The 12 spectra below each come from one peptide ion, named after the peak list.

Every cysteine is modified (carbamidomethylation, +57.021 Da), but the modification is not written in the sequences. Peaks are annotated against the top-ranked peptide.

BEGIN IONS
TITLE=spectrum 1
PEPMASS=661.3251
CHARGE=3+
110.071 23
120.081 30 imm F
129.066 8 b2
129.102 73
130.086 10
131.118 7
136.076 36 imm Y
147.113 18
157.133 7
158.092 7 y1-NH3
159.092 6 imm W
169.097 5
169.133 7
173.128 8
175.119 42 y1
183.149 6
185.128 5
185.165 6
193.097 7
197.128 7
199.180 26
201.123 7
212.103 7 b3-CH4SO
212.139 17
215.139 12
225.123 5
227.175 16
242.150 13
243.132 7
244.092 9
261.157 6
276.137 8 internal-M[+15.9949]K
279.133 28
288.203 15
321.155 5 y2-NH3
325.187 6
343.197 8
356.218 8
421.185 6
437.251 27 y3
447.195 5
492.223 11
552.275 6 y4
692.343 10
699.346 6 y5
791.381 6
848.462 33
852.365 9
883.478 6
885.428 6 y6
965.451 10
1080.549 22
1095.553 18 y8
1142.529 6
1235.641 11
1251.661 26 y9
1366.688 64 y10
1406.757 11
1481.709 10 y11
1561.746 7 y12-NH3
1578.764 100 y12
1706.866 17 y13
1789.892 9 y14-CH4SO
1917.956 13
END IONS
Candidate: GAM[+15.9949]KPDDRPLWFDVYR (confident, 99%)

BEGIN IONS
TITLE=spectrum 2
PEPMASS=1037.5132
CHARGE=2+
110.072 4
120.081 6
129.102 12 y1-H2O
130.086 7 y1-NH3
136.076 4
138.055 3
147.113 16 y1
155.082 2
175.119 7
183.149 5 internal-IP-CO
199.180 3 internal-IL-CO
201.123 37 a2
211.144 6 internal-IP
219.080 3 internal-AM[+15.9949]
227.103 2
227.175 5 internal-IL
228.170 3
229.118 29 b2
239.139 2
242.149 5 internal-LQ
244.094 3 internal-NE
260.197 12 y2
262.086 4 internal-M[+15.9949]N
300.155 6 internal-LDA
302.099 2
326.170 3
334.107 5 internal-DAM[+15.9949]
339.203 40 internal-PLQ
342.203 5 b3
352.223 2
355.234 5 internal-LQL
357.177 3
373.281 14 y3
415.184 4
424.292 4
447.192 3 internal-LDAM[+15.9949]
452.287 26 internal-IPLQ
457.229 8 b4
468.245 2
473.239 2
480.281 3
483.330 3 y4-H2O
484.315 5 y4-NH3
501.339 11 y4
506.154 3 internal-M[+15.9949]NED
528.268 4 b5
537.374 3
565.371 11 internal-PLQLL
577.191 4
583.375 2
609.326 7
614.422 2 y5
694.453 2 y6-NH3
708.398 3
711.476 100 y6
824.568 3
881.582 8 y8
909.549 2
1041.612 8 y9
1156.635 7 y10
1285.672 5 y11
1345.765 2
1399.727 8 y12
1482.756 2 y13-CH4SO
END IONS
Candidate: DILDAM[+15.9949]NEDCGIPLQLLK (confident, 99%)

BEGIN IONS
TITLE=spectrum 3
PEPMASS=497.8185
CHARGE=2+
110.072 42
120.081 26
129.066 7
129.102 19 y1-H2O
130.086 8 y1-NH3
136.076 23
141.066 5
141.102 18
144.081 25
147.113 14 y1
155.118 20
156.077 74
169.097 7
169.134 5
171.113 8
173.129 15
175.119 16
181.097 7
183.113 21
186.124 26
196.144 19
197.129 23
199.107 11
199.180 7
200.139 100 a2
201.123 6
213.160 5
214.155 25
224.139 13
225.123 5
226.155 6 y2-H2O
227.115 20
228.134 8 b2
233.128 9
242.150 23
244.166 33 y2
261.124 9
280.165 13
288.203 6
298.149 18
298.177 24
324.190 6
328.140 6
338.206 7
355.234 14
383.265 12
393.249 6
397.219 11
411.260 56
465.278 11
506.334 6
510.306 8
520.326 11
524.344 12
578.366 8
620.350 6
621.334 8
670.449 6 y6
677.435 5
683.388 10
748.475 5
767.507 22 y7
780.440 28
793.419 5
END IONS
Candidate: NIPTVLIPK (confident, 98%)

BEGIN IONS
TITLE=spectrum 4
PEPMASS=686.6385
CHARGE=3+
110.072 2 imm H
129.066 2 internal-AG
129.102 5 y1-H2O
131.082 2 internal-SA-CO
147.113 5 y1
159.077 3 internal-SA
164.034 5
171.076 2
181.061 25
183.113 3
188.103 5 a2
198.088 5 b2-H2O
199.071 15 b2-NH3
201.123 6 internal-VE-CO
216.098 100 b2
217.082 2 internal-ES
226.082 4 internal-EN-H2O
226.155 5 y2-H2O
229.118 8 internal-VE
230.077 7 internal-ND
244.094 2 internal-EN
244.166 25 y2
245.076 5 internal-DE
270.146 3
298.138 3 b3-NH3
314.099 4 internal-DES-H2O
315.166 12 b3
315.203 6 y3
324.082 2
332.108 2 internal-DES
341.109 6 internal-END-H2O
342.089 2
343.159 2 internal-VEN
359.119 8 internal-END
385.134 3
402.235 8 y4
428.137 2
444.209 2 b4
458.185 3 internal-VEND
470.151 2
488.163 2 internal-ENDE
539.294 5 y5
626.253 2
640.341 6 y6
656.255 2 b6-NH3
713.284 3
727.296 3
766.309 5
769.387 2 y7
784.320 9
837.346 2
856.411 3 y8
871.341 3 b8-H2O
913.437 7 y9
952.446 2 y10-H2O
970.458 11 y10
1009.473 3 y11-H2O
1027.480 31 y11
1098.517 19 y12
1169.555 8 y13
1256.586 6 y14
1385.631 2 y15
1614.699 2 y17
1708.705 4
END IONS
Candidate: SQVENDESAAGGGSETHSAPK (confident, 99%)

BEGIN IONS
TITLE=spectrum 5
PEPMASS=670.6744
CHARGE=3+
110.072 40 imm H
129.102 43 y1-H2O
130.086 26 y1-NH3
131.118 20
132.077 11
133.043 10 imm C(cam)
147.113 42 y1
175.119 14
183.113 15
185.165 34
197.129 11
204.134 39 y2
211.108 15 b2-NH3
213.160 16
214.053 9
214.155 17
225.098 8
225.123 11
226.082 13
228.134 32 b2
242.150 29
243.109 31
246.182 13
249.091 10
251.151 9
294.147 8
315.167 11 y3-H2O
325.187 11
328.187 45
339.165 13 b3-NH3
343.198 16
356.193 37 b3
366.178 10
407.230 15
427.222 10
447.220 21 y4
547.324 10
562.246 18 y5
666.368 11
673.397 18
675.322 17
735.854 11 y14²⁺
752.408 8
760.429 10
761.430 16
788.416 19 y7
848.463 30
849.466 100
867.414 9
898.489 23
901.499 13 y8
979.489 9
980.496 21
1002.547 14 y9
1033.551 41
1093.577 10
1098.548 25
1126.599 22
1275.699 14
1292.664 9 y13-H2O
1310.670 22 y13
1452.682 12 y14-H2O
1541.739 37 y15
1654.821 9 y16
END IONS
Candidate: INQIACGGGHTLLLDNEGK (confident, 99%)

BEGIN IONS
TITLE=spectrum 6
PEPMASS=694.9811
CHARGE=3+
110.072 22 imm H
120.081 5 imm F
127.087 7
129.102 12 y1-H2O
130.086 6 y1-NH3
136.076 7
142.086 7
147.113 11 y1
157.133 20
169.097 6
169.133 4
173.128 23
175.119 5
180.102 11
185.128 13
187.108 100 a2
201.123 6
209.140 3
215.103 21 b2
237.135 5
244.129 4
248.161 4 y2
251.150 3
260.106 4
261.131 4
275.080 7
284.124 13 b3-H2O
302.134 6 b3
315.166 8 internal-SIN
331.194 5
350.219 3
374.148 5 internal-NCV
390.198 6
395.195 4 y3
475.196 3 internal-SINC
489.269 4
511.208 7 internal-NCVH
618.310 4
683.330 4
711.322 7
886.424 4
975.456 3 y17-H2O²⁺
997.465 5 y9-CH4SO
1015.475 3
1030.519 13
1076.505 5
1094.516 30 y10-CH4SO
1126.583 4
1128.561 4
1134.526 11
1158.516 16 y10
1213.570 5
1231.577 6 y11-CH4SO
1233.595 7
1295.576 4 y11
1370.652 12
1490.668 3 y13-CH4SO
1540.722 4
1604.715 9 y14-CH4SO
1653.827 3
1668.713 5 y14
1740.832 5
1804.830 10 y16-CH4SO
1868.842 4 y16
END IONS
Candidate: DVSINCVHPGFVM[+15.9949]TDM[+15.9949]TK (fairly confident, 90%)

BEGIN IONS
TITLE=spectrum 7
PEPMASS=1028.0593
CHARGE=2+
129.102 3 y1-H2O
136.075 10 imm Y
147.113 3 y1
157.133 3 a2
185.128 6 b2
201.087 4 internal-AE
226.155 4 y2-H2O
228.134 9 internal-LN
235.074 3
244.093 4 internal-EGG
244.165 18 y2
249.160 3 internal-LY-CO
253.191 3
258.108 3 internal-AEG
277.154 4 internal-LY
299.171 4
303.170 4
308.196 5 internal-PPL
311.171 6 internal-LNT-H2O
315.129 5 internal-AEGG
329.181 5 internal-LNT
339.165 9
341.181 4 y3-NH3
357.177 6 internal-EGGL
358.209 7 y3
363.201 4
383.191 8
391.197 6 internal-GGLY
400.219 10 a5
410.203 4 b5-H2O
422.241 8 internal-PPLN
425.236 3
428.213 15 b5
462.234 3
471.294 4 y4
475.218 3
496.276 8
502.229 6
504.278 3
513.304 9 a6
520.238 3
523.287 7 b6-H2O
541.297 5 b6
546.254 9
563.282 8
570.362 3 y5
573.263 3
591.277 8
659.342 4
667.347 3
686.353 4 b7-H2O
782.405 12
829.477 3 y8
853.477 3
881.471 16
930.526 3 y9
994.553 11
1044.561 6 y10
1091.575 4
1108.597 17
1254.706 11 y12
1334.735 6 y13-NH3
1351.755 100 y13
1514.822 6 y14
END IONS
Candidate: IAEGGLYPPLNTSTAVLNPK (confident, 99%)

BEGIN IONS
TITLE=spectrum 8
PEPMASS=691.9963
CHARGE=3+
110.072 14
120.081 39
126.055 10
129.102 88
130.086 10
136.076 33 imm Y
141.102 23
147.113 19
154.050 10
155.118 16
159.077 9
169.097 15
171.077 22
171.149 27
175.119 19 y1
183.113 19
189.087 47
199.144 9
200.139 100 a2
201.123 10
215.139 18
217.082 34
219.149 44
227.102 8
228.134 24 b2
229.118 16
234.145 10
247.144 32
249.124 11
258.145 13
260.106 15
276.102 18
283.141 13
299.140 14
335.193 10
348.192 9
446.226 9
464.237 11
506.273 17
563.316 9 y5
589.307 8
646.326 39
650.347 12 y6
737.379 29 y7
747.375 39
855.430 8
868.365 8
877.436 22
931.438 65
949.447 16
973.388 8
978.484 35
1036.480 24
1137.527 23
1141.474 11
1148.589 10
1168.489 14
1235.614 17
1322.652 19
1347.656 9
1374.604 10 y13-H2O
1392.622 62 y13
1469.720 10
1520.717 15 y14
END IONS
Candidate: NIYYKPEENGESSSSLTR (fairly confident, 90%)

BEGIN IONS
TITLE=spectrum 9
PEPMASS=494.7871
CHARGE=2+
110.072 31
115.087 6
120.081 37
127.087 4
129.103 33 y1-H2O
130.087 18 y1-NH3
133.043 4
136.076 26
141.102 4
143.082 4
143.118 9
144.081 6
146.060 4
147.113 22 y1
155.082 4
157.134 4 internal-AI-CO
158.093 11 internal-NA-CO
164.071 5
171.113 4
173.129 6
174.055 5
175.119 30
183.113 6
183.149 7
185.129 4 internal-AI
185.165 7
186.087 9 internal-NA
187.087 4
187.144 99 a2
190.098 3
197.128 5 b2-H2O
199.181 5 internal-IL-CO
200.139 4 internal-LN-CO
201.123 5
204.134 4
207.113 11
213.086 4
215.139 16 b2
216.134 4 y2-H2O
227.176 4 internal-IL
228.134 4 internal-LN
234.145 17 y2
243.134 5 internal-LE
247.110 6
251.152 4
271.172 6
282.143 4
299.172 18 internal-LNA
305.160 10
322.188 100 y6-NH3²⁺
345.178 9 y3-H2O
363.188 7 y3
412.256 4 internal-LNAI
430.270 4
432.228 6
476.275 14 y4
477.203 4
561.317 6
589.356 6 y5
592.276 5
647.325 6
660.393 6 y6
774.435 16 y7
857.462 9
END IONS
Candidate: TLNAILESK (confident, 99%)

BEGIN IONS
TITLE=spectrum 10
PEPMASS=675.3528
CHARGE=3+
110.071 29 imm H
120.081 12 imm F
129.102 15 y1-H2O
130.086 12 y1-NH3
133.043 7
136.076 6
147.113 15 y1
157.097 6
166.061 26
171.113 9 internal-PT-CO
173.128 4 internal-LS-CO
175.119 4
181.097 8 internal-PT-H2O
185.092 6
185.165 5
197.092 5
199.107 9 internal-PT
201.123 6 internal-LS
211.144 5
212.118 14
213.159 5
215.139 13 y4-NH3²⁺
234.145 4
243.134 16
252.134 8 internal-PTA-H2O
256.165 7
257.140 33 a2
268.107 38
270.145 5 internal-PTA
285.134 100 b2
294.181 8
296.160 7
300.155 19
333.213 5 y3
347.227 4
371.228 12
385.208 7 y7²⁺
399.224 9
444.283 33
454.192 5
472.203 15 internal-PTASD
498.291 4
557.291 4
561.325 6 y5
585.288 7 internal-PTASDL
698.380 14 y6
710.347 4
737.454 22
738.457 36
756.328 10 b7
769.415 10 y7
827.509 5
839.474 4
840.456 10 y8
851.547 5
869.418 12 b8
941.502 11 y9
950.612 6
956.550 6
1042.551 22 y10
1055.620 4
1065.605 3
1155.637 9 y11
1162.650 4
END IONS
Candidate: FHPTASDLLTTAAHDLSVK (confident, 99%)

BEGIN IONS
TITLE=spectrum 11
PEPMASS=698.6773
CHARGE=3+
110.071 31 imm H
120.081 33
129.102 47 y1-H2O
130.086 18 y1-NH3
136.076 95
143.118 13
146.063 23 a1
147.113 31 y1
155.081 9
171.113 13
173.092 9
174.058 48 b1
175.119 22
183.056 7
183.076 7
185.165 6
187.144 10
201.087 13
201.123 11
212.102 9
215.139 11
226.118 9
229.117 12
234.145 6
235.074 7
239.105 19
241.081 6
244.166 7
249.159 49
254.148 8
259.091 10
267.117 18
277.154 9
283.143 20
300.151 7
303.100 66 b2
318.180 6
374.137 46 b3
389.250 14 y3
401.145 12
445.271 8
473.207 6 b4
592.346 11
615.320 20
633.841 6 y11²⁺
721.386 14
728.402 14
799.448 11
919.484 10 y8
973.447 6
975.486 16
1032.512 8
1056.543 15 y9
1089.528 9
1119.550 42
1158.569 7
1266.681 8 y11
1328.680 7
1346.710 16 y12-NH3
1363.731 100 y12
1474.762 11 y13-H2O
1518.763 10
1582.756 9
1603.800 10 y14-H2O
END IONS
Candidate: [+42.0106]-MEAVEEPPLHNTTVDNKK (confident, 99%)

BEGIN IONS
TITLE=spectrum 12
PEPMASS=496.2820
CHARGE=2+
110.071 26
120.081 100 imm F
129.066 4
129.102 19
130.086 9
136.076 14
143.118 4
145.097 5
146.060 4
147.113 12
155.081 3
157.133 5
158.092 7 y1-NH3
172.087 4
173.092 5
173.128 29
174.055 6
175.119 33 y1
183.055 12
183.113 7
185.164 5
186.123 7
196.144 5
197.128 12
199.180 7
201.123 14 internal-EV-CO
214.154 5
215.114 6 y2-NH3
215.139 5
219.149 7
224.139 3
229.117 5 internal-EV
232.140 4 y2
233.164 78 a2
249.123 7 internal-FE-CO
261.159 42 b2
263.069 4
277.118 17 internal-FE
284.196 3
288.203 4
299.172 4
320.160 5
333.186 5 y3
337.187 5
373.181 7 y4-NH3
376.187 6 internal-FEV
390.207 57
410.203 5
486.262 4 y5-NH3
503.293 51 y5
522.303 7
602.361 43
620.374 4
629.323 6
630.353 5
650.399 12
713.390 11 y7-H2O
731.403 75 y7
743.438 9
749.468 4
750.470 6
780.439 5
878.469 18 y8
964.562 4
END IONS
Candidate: LFEVIGTGR (confident, 99%)

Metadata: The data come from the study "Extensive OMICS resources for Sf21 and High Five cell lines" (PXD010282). The study's record names Spodoptera frugiperda and Trichoplusia ni. The sample was digested using trypsin. Peaks come from MaxQuant's processed lists, in which most multiply charged fragments are given as 1+.